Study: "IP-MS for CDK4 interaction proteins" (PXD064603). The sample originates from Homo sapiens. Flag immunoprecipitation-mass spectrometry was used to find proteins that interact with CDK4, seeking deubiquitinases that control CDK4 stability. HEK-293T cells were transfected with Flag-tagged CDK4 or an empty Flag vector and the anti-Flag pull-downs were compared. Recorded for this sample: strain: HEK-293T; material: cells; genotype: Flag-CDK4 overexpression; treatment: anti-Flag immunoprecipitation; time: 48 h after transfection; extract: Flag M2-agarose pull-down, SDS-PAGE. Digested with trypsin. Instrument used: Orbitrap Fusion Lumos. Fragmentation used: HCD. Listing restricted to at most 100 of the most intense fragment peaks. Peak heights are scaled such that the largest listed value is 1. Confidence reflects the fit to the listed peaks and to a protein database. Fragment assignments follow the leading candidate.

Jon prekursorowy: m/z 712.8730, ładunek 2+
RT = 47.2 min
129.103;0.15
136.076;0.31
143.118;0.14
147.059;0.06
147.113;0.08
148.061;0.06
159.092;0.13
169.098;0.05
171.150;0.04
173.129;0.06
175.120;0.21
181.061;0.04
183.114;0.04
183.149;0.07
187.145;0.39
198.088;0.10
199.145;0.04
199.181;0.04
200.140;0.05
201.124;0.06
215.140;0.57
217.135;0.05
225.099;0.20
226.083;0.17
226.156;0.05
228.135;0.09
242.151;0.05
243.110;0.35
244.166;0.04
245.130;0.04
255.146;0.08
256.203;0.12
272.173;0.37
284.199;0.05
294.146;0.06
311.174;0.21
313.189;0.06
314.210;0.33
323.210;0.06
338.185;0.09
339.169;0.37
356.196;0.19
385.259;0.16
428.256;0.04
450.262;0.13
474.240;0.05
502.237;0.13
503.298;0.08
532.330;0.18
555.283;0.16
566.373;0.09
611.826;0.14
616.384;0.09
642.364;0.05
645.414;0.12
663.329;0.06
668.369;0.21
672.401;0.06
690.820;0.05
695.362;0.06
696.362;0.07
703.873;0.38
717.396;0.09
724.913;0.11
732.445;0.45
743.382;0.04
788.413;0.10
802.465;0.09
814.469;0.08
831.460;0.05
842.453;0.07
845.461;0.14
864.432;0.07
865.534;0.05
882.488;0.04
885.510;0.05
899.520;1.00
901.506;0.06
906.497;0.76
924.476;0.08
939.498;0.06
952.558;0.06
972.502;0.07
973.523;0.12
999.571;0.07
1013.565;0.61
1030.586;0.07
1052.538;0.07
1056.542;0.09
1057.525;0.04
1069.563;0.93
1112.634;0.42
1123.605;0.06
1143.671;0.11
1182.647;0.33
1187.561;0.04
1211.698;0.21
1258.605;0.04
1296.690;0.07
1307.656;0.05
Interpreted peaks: imm. Y = 136.08, internal-SL-CO = 173.13, y1 = 175.12, internal-SL-H2O = 183.11, internal-NI-CO = 200.14, internal-SL = 201.12, b2-H2O = 225.10, b2-NH3 = 226.08, internal-NI = 228.14, b2 = 243.11, y2-NH3 = 255.15, y2 = 272.17, y5++ = 323.21, b3-H2O = 338.19, b3-NH3 = 339.17, b3 = 356.20, y3 = 385.26, b4-NH3 = 502.24, y4 = 532.33, y5 = 645.41, prec-H2O++ = 703.87, y6 = 732.45, y7 = 906.50, y8-NH3 = 1052.54, y8 = 1069.56, y9 = 1182.65, y10 = 1296.69
Best candidate: QNIYC[+71.0371]SLFLPR, probability 90%
Modified residues: propionamide on C5
Elemental formula: C65H101N17O17S
Calculated monoisotopic mass: 1423.7282 Da
Protein match: Coiled-coil domain-containing protein 127 (CCDC127, Q96BQ5)
Protein's organism: Homo sapiens
Measured neutral mass: 1423.731 Da
Stretches of unproven order: none